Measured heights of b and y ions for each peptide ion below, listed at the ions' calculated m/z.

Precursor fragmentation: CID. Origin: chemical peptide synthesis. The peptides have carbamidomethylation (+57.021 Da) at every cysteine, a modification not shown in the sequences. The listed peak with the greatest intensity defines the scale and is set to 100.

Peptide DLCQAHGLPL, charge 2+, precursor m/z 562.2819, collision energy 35
229.118=48 [b2],
229.155=48 [y2],
304.182=1 [y6²⁺],
342.239=1 [y3],
363.155=1 [b6²⁺],
368.211=1 [y7²⁺],
389.149=1 [b3],
399.260=1 [y4],
448.208=4 [b8²⁺],
448.226=4 [y8²⁺],
496.735=10 [b9²⁺],
504.768=3 [y9²⁺],
517.208=1 [b4],
536.319=1 [y5],
588.245=1 [b5],
607.356=1 [y6],
725.304=1 [b6],
735.415=2 [y7],
782.325=1 [b7],
895.409=100 [b8],
895.445=100 [y8],
992.462=1 [b9],
1008.530=1 [y9]

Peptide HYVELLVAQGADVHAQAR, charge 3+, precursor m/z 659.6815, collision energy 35
223.130=1 [y4²⁺],
246.156=2 [y2],
291.659=7 [y5²⁺],
301.130=24 [b2],
321.666=1 [b5²⁺],
341.193=9 [y6²⁺],
374.215=7 [y3],
378.208=4 [b6²⁺],
398.707=4 [y7²⁺],
400.198=4 [b3],
427.742=10 [b7²⁺],
434.225=3 [y8²⁺],
445.252=23 [y4],
462.736=17 [y9²⁺],
463.261=17 [b8²⁺],
526.765=6 [y10²⁺],
527.290=3 [b9²⁺],
529.241=6 [b4],
555.801=20 [b10²⁺],
562.284=26 [y11²⁺],
582.311=37 [y5],
591.319=2 [b11²⁺],
611.818=20 [y12²⁺],
642.325=18 [b5],
648.833=2 [b12²⁺],
668.360=3 [y13²⁺],
681.379=15 [y6],
698.367=1 [b13²⁺],
724.902=12 [y14²⁺],
755.409=47 [b6],
766.896=14 [b14²⁺],
789.423=27 [y15²⁺],
796.406=22 [y7],
802.415=5 [b15²⁺],
838.958=100 [y16²⁺],
854.477=32 [b7],
866.444=5 [b16²⁺],
867.443=14 [y8],
924.465=46 [y9],
925.514=31 [b8],
1052.523=11 [y10],
1053.573=9 [b9],
1110.594=1 [b10],
1123.560=16 [y11],
1181.631=2 [b11],
1222.629=4 [y12],
1296.658=6 [b12],
1335.713=1 [y13],
1395.727=3 [b13]

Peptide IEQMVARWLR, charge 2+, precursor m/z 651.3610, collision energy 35
243.134=5 [b2],
288.203=3 [y2],
351.214=1 [y5²⁺],
371.193=13 [b3],
400.748=2 [y6²⁺],
466.268=3 [y7²⁺],
474.282=14 [y3],
502.233=4 [b4],
507.763=3 [b8²⁺],
530.298=100 [y8²⁺],
564.305=2 [b9²⁺],
594.819=8 [y9²⁺],
601.301=3 [b5],
630.383=8 [y4],
672.339=1 [b6],
701.421=4 [y5],
800.489=3 [y6],
828.440=11 [b7],
931.529=2 [y7],
1014.519=8 [b8],
1059.588=2 [y8],
1127.603=36 [b9],
1188.631=1 [y9]

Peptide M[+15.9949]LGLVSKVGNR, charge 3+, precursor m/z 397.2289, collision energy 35
145.085=1 [y2²⁺],
175.119=1 [y1],
223.130=2 [y4²⁺],
261.127=9 [b2],
287.177=1 [y5²⁺],
289.162=1 [y2],
318.148=2 [b3],
330.693=20 [y6²⁺],
346.183=7 [y3],
373.217=3 [b7²⁺],
380.227=13 [y7²⁺],
422.752=3 [b8²⁺],
431.232=2 [b4],
436.769=6 [y8²⁺],
445.252=6 [y4],
451.262=1 [b9²⁺],
465.280=100 [y9²⁺],
508.284=1 [b10²⁺],
521.822=13 [y10²⁺],
530.301=13 [b5],
573.347=1 [y5],
617.333=1 [b6],
660.379=1 [y6],
745.428=1 [b7],
759.447=1 [y7],
872.531=1 [y8]

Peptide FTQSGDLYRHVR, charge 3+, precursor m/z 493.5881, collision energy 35
175.119=2 [y1],
206.127=1 [y3²⁺],
249.123=44 [b2],
274.187=1 [y2],
284.177=1 [y4²⁺],
365.709=1 [y5²⁺],
377.182=4 [b3],
411.246=30 [y3],
422.251=37 [y6²⁺],
464.214=7 [b4],
479.764=6 [y7²⁺],
508.275=49 [y8²⁺],
521.235=1 [b5],
534.759=1 [b9²⁺],
551.791=100 [y9²⁺],
603.289=1 [b10²⁺],
636.262=5 [b6],
652.823=1 [b11²⁺],
666.344=89 [y11²⁺],
749.346=1 [b7],
843.495=1 [y6],
912.410=1 [b8],
958.522=1 [y7],
1205.570=1 [b10]

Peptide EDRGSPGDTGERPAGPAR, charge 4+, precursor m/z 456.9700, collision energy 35
172.108=1 [y3²⁺],
175.119=3 [y1],
201.093=1 [b3²⁺],
236.137=1 [y5²⁺],
242.145=2 [y7³⁺],
245.077=1 [b2],
246.156=1 [y2],
273.119=2 [b5²⁺],
284.664=7 [y6²⁺],
304.167=6 [y9³⁺],
321.646=9 [b6²⁺],
337.849=47 [y10³⁺],
343.209=12 [y3],
350.156=9 [b7²⁺],
362.714=27 [y7²⁺],
376.191=18 [y11³⁺],
395.199=2 [y12³⁺],
400.230=7 [y4],
401.178=3 [b3],
407.670=22 [b8²⁺],
419.853=2 [b12³⁺],
427.236=100 [y8²⁺],
427.550=100 [y13³⁺],
452.204=1 [b13³⁺],
471.267=2 [y5],
475.567=2 [y15³⁺],
486.704=5 [b10²⁺],
494.890=4 [b15³⁺],
506.270=68 [y10²⁺],
527.241=48 [b16³⁺],
527.601=48 [y16³⁺],
545.231=34 [b5],
550.920=2 [b17³⁺],
551.226=4 [b11²⁺],
563.784=39 [y11²⁺],
565.943=1 [y17³⁺],
568.320=23 [y6],
592.294=36 [y12²⁺],
629.276=1 [b12²⁺],
640.821=11 [y13²⁺],
642.284=1 [b6],
699.306=9 [b7],
713.321=1 [b14²⁺],
724.421=1 [y7],
741.832=1 [b15²⁺],
790.358=1 [b16²⁺],
814.333=7 [b8],
853.464=1 [y8],
915.380=1 [b9],
972.402=1 [b10]

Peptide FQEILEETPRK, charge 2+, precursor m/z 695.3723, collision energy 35
276.134=37 [b2],
303.214=7 [y2],
380.203=14 [y6²⁺],
400.267=34 [y3],
405.177=48 [b3],
493.287=8 [y8²⁺],
501.314=66 [y4],
518.261=40 [b4],
557.809=24 [y9²⁺],
621.838=22 [y10²⁺],
622.320=22 [b10²⁺],
630.357=69 [y5],
631.345=99 [b5],
759.400=75 [y6],
760.388=41 [b6],
872.484=100 [y7],
889.430=18 [b7],
985.568=48 [y8],
990.478=7 [b8],
1087.531=2 [b9],
1114.610=52 [y9],
1242.669=1 [y10],
1243.632=8 [b10]

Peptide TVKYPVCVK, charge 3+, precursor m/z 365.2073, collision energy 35
136.075=4 [imm. Y],
147.113=3 [y1],
165.113=1 [b3²⁺],
201.123=24 [b2],
203.610=4 [y3²⁺],
246.181=4 [y2],
246.644=4 [b4²⁺],
253.144=2 [y4²⁺],
295.171=30 [b5²⁺],
301.670=39 [y5²⁺],
329.218=3 [b3],
344.705=22 [b6²⁺],
383.202=2 [y6²⁺],
406.212=84 [y3],
424.720=1 [b7²⁺],
447.249=100 [y7²⁺],
474.255=3 [b8²⁺],
492.282=32 [b4],
496.784=28 [y8²⁺],
505.280=13 [y4],
589.334=6 [b5],
602.333=8 [y5],
688.403=2 [b6],
765.396=7 [y6],
848.433=1 [b7]

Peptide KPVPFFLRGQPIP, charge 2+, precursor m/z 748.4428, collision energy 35
226.155=1 [b2],
229.155=1 [y2],
325.223=7 [b3],
326.207=2 [y3],
334.198=1 [y6²⁺],
415.252=1 [b7²⁺],
422.276=1 [b4],
454.266=1 [y4],
464.274=1 [y8²⁺],
493.303=1 [b8²⁺],
511.287=1 [y5],
521.813=2 [b9²⁺],
537.808=1 [y9²⁺],
569.345=2 [b5],
585.843=6 [b10²⁺],
586.335=6 [y10²⁺],
634.369=7 [b11²⁺],
635.869=3 [y11²⁺],
667.389=4 [y6],
684.395=4 [y12²⁺],
690.911=100 [b12²⁺],
716.413=5 [b6],
780.473=2 [y7],
829.497=2 [b7],
927.541=3 [y8],
985.598=4 [b8],
1042.620=2 [b9],
1074.609=2 [y9],
1170.678=5 [b10],
1171.662=53 [y10],
1267.731=1 [b11],
1270.731=6 [y11],
1367.783=5 [y12],
1380.815=1 [b12]

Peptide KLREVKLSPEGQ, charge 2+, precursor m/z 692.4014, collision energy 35
204.098=3 [y2],
242.186=2 [b2],
333.140=3 [y3],
398.287=10 [b3],
429.240=1 [y8²⁺],
430.193=100 [y4],
434.292=2 [b7²⁺],
477.808=8 [b8²⁺],
493.761=1 [y9²⁺],
517.225=84 [y5],
526.335=8 [b9²⁺],
527.330=18 [b4],
571.812=11 [y10²⁺],
590.856=99 [b10²⁺],
619.367=75 [b11²⁺],
626.398=40 [b5],
628.354=53 [y11²⁺],
630.309=16 [y6],
754.493=60 [b6],
758.404=25 [y7],
857.473=13 [y8],
867.577=97 [b7],
954.609=74 [b8],
986.515=9 [y9],
1051.662=3 [b9],
1142.616=6 [y10],
1180.705=4 [b10],
1237.726=16 [b11],
1255.700=4 [y11]

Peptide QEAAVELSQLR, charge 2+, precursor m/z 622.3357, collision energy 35
175.119=3 [y1],
258.108=7 [b2],
288.203=1 [y2],
329.146=2 [b3],
373.214=1 [y6²⁺],
400.183=9 [b4],
416.262=100 [y3],
422.748=3 [y7²⁺],
458.267=3 [y8²⁺],
499.251=2 [b5],
503.294=1 [y4],
558.306=6 [y10²⁺],
616.378=99 [y5],
628.294=6 [b6],
741.378=3 [b7],
745.420=53 [y6],
828.410=62 [b8],
844.489=2 [y7],
915.526=1 [y8],
956.468=1 [b9],
1069.552=47 [b10],
1115.605=1 [y10]

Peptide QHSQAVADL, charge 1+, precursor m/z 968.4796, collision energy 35
318.166=2 [y3],
353.157=9 [b3],
417.234=3 [y4],
481.215=6 [b4],
488.271=4 [y5],
552.253=22 [b5],
616.330=36 [y6],
651.321=100 [b6],
703.362=55 [y7],
722.358=79 [b7],
837.385=74 [b8],
840.421=6 [y8]